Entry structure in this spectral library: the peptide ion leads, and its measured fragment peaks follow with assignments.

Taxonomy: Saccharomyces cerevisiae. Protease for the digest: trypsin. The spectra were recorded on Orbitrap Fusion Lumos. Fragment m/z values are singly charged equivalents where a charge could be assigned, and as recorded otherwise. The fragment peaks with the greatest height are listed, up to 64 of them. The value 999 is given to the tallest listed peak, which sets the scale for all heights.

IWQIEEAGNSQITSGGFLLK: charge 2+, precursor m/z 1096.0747
187.136 45
197.129 59
201.124 84
212.103 93
214.155 74
230.113 58
240.098 63
240.135 53
242.150 55
257.125 56
260.198 74 = y2
272.176 62 = a2
277.156 60
284.124 66
300.172 193 = b2
301.152 46
305.151 214
306.536 42
315.146 160
322.177 41
347.230 178
371.195 58 = internal QIE
383.192 71
423.179 43
428.231 228 = b3
433.212 41
457.233 49
469.203 44
516.246 96
519.288 42
534.258 107
547.347 77
557.274 46 = internal WQIE
565.302 122
632.645 39
634.398 141 = y6
645.291 178
711.333 44
721.428 121 = y7
765.429 64
822.478 156 = y8
839.467 104
902.411 62
919.419 45
920.416 84
929.535 999
935.565 80 = y9
1003.688 45
1028.604 134
1077.571 54
1150.654 94 = y11
1157.642 231
1264.693 69 = y12
1268.092 43
1270.735 151
1321.720 284 = y13
1392.758 178 = y14
1399.788 50
1520.779 62
1521.800 167 = y15
1650.848 152 = y16
1656.922 53
1735.917 61
1763.924 121 = y17
Probability: 99%

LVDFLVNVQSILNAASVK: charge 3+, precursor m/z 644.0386
183.149 31
185.165 204 = a2
187.144 28
198.088 27
201.124 77
213.160 96 = b2
214.119 47
227.085 202
228.135 27
230.077 27
233.128 55
235.108 54
243.135 36
261.124 46
263.103 72
310.159 999
324.472 31
328.188 52 = b3
332.161 90
333.214 50 = y3
360.229 33 = internal FLV
373.191 49
376.188 88 = internal DFL
379.685 36
401.231 35
404.250 52 = y4
461.205 186
475.257 84 = b4
479.413 28
484.691 28
487.225 36
501.199 30
546.294 33
574.290 82
588.342 80 = b5
589.334 111 = y6
687.410 48 = b6
688.365 45
702.417 280 = y7
703.333 220
731.402 43
751.385 41
758.365 51
774.402 50
785.433 33
801.453 68 = b7
802.401 174
815.386 41
815.500 68 = y8
889.293 28
902.534 379 = y9
933.445 64
950.465 59
996.555 42
1007.568 34
1012.577 73 = y10-H2O
1013.565 54 = y10-NH3
1030.594 158 = y10
1043.508 49
1075.546 32
1226.683 32 = y12-NH3
1243.706 88 = y12
1533.469 32
1628.222 37
Probability: 99%

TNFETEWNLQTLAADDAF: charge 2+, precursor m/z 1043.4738
187.071 263
187.144 156
197.129 118
199.617 114
213.087 126
215.139 145
216.098 496 = b2
230.114 142
231.061 242
231.096 148
234.145 120
237.124 230 = y2
243.109 128
258.109 189 = internal AAD
289.163 115
302.099 797 = internal ADD
325.186 167
326.171 150
327.130 216
356.193 125 = internal NLQ
363.167 264 = b3
373.136 999 = internal AADD
391.534 127
395.570 124
398.168 269
414.736 118
415.194 131
432.245 729
444.173 349
473.698 129
492.210 181 = b4
526.226 483
558.217 113
575.252 147 = b5-H2O
593.255 130 = b5
597.264 391
625.310 151
644.308 220
669.248 160
687.263 147
704.288 153 = b6-H2O
717.350 131
734.304 123
755.353 122
757.410 148
823.390 129 = y8
873.339 134
890.367 218 = b7-H2O
908.377 134 = b7
987.383 161
1005.397 151 = b8-NH3
1008.125 160
1008.270 155
1008.388 166
1022.423 296 = b8
1117.493 191 = b9-H2O
1118.480 217 = b9-NH3
1135.507 417 = b9
1234.338 135
1329.576 198
1346.607 179 = b11-H2O
1442.924 160
1485.631 185
1905.382 143
Probability: 99%